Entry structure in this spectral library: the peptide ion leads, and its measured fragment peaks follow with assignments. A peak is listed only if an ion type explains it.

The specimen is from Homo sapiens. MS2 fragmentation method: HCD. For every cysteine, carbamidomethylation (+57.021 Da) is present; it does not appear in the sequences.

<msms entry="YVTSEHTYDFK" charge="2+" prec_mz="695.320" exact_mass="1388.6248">
<mz>120.081 129.102 130.086 136.076 147.113 173.128 201.123 235.144 239.113 263.139 276.168 294.181 409.208 417.195 455.189 517.202 555.248 564.253 572.267 673.318 810.372 818.371 939.415 1026.456 1096.462 1109.484 1127.499</mz>
<intensity>190 371 201 953 327 70 119 999 81 320 105 590 86 71 68 128 97 166 96 215 240 71 101 205 225 145 712</intensity>
<ann>"imm. F" "y1-H2O" "y1-NH3" "imm. Y" "y1" "int. VT-CO" "int. VT" "a2" "int. HT" "b2" "y2-H2O" "y2" "y3" "int. VTSE" "int. TSEH" "int. HTYD" "y4-NH3" "y9++" "y4" "y5" "y6" "b7" "y7" "y8" "b9" "y9-H2O" "y9"</ann>
</msms>
Estimated confidence: very high, 99%

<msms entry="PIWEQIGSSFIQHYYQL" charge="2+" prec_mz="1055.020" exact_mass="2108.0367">
<mz>120.081 136.076 159.091 183.149 211.144 242.150 243.132 292.129 301.129 316.129 397.223 444.185 498.271 526.266 557.272 592.253 626.329 654.324 723.341 762.388 767.413 834.391 851.402 911.475 964.483 1111.545 1127.545 1198.595 1285.611 1324.637 1325.636 1342.648 1455.724 1566.771 1898.896</mz>
<intensity>492 355 623 999 644 382 192 183 210 345 498 416 135 668 161 146 132 773 386 179 354 187 173 140 137 133 193 167 176 165 231 541 281 149 140</intensity>
<ann>"imm. F" "imm. Y" "imm. W" "a2" "b2" "y2-H2O" "y2-NH3" "int. YQ" "int. HY" "int. WE" "b3" "int. WEQ" "a4" "b4" "int. IWEQ" "int. QHYY" "a5" "b5" "y5" "b13++" "b6" "y6-NH3" "y6" "b8" "y7" "y8" "b10-H2O" "y9" "y10" "y11-H2O" "y11-NH3" "y11" "y12" "y13-NH3" "y15"</ann>
</msms>
Estimated confidence: very high, 99%

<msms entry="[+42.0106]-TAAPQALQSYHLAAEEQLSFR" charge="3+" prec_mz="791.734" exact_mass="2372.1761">
<mz>110.071 136.076 157.134 175.119 185.129 197.092 215.103 226.119 258.145 286.140 297.156 409.221 410.240 522.304 650.360 696.687 775.885 779.406 831.406 896.455 908.447 931.972 979.483 987.495 1035.523 1036.024 1044.530 1050.521 1163.611 1300.664 1463.725 1550.763 1678.828 1679.832</mz>
<intensity>93 102 45 127 83 999 263 252 80 223 235 128 102 70 91 329 72 157 135 155 139 266 275 99 65 132 996 466 221 221 67 114 53 60</intensity>
<ann>"imm. H" "imm. Y" "int. AL-CO" "y1" "int. AL" "b2-H2O" "b2" "int. PQ" "a3" "b3" "int. APQ" "y3" "int. PQAL" "y4" "y5" "y18+++" "y13++" "y6" "y14-NH3++" "y15++" "y7" "y16++" "y8" "y17-NH3++" "y18-H2O++" "y18-NH3++" "y18++" "y9" "y10" "y11" "y12" "y13" "y14" "y14 M+1"</ann>
</msms>
Estimated confidence: very high, 99%

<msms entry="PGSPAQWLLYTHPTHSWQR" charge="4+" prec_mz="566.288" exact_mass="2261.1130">
<mz>110.072 136.077 155.082 159.093 169.098 175.120 211.120 235.121 239.115 242.115 272.177 297.158 300.173 339.169 392.195 402.179 410.206 456.229 483.237 489.260 515.265 515.755 520.255 521.243 524.761 538.266 575.285 576.292 647.811 656.817 696.348 704.354 704.854 706.337 707.324 713.359 724.345 769.902 814.402 837.431 862.942 893.440 911.454 1048.513 1149.562</mz>
<intensity>211 95 49 698 35 62 45 61 117 112 80 146 50 63 37 86 185 121 46 44 60 81 99 82 167 492 156 159 54 355 43 55 72 61 70 694 254 224 92 57 123 53 999 94 61</intensity>
<ann>"imm. H" "imm. Y" "b2" "imm. W" "int. PA" "y1" "int. TH-CO" "int. HP" "int. TH" "b3" "int. WL-CO" "int. PAQ" "int. WL" "b4" "b5-H2O" "int. YTH" "b5" "y7++" "int. PAQW" "y3" "int. LYTH" "y8-H2O++" "b6-H2O" "b6-NH3" "y8++" "b6" "y9++" "y4" "y10-H2O++" "y10++" "a7" "y11-H2O++" "y11-H2O++ M+1" "b7-H2O" "b7-NH3" "y5" "b7" "y12++" "y6" "b8" "y13++" "y7-H2O" "y7" "y8" "y9"</ann>
</msms>
Estimated confidence: very high, 99%